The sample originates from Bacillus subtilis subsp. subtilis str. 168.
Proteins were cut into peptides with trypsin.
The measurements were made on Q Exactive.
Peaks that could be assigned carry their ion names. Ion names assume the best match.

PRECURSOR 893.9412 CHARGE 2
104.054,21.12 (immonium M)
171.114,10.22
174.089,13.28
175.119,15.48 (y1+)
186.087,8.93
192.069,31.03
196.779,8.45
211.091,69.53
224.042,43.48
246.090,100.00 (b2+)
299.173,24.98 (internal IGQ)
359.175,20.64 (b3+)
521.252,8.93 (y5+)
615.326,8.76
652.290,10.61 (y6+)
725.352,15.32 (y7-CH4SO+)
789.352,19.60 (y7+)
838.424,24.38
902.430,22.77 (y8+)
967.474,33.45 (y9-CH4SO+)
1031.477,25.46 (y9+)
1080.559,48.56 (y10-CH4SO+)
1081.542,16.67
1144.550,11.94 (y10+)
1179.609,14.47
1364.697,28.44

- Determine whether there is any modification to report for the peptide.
  Yes. Mods: oxidation on M13.

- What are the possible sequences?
  MNIGQVLELHMGM[Oxidation]AAR
Certainty: 0.90
Not ruled out: MNIGQVLELHM[Oxidation]GMAAR [0.10]
The doubt is over which residue is modified.

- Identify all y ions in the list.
  y1, y5, y6, y7, y8, y9 and y10.

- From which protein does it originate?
  DNA-directed RNA polymerase subunit beta (rpoB, P37870), residues 966 to 981.

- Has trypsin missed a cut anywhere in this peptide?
  Missed sites: 0.